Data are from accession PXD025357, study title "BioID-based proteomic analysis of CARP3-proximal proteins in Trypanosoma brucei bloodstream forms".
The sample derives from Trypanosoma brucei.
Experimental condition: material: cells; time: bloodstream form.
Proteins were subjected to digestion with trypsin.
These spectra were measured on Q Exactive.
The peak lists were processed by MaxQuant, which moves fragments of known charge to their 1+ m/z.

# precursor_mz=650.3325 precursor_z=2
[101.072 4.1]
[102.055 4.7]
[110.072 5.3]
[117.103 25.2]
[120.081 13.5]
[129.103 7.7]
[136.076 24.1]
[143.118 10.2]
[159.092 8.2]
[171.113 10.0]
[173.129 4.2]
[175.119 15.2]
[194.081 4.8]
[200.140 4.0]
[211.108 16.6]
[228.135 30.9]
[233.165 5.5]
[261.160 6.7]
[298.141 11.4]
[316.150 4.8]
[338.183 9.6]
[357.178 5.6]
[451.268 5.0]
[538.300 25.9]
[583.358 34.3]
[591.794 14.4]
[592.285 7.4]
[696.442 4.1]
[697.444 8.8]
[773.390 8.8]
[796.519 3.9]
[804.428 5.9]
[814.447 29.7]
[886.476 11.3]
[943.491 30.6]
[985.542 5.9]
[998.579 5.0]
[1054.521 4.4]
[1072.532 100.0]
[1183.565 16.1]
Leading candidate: VQEEYLSLYR
Match confidence: near certain
Formula: C59H90N14O19; Calculated monoisotopic mass: 1298.6507 Da; Matched intensity: 63%; Protein: Ubiquitin-activating enzyme E1, putative (Tb08.26A17.680, Q57XC5); Position in protein: 912-921; Taxon: Trypanosoma brucei
Fragment matches: imm(Q) 101.07; imm(E) 102.06; imm(Y) 136.08; y1+ 175.12; a2+ 200.14; b2-NH3+ 211.11; b2+ 228.14; y2+ 338.18; b3+ 357.18; y3+ 451.27; y4+ 538.30; y9-H2O++ 591.79; y9-NH3++ 592.29; y6+ 814.45; y7+ 943.49; y8-H2O+ 1054.52; y8+ 1072.53; y9-NH3+ 1183.57